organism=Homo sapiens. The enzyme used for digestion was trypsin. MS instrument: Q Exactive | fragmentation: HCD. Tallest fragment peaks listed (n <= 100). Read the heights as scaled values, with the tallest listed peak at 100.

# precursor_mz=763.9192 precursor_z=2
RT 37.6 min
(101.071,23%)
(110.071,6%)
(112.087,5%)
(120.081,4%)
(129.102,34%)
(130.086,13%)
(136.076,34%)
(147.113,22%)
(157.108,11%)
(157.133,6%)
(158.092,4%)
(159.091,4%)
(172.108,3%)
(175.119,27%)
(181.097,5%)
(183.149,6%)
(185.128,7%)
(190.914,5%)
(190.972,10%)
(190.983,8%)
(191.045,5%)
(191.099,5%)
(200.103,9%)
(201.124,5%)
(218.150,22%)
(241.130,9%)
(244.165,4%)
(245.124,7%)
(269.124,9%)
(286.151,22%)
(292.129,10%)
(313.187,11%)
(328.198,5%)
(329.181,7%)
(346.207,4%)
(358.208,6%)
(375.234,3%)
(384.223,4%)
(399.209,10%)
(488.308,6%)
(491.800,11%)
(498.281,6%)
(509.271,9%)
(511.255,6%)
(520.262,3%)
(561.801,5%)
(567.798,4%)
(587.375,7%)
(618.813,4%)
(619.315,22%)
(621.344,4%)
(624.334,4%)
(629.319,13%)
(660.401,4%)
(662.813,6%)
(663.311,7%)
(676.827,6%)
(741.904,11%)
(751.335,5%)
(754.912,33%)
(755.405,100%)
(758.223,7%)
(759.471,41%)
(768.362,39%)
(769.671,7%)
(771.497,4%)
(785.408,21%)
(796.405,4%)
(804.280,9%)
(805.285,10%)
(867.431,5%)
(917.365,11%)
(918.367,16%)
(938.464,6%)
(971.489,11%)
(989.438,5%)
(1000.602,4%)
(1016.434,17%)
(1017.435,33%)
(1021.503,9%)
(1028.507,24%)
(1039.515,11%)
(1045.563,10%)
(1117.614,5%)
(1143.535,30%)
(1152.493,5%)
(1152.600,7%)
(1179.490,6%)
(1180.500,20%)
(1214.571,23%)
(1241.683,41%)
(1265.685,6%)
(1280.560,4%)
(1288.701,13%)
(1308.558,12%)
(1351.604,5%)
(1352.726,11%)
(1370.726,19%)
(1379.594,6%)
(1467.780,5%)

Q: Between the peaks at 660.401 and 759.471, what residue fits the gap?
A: Measured gap 99.070 versus residue mass 99.068: a match to valine (V).

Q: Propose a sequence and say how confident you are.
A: REPVGNDVATILSR (prob. 99%)

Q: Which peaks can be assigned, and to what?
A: y1 = 175.119, y3 = 375.234, y6 = 660.401, y7 = 759.471, y10 = 1045.563, y12 = 1241.683, y12++ = 621.344, y13 = 1370.726, b2 = 286.151, b7 = 768.362, b8 = 867.431, b9 = 938.464, b10 = 1039.515, b10++ = 520.262, b11 = 1152.600, b12 = 1265.685, b13 = 1352.726, y1-H2O = 157.108, y1-NH3 = 158.092, y2-NH3 = 245.124, y3-NH3 = 358.208, b2-NH3 = 269.124, b7-NH3 = 751.335, b10-H2O = 1021.503, b10-H2O++ = 511.255, b11-H2O++ = 567.798, b12-H2O++ = 624.334, parent-H2O++ = 754.912, parent-NH3++ = 755.405, imm. R-NH3 = 112.087

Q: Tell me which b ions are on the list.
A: b2, b7, b8, b9, b10, b11, b12 and b13.

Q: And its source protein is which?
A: Actin-binding protein WASF3 (WASF3, Q9UPY6), residues 467 to 480.

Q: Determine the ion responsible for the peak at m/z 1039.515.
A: Ion b10 is the peak at m/z 1039.515: the first 10 residues (REPVGNDVAT), charge 1+.